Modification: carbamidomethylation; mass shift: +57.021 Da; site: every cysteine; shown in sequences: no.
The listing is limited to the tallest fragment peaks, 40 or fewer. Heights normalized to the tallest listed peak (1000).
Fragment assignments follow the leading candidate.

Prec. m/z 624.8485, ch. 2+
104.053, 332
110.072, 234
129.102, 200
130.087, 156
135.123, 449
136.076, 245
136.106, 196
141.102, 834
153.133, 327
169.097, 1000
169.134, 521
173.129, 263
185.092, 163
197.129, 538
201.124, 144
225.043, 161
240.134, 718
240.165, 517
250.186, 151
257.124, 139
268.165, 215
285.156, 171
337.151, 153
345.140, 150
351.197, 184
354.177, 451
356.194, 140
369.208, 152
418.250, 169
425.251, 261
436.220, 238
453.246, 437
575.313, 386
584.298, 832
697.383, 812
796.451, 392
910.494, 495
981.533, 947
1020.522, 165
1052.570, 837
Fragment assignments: y1 = 153.13 | y2 = 240.17 | y3 = 369.21 | y5 = 584.30 | y6 = 697.38 | y7 = 796.45 | y8 = 910.49 | y9 = 981.53 | y10 = 1052.57 | y11++ = 575.31 | b2 = 197.13 | b3 = 268.17 | b5 = 453.25 | y1-H2O = 135.12 | y1-NH3 = 136.11 | y3-H2O = 351.20 | b5-NH3 = 436.22 | a2 = 169.13 | a5 = 425.25 | PA-CO internal = 141.10 | PA internal = 169.10 | LS-CO internal = 173.13 | LS internal = 201.12 | PAA internal = 240.13 | AAN internal = 257.12 | ANV internal = 285.16 | SQE internal = 345.14 | PAAN internal = 354.18 | AANV internal = 356.19
Sequence: VPAANVLSQESK[+6.0201] 0.99
Elemental formula: C47[13C]6H91N15O19
Calculated mass: 1247.6817 Da
Error: +0.6 ppm
Share of listed intensity explained: 86%
Backbone bonds with an ion: 10 of 11
Neutral mass: 1247.682 Da
Order not fixed by the main ion series: S8-Q9

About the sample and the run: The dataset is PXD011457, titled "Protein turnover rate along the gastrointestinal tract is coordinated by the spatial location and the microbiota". In terms of species, the sample is from Mus musculus. Recorded for this sample: treatment: germ-free. Proteins were proteolysed with trypsin. Ion dissociation was performed by HCD.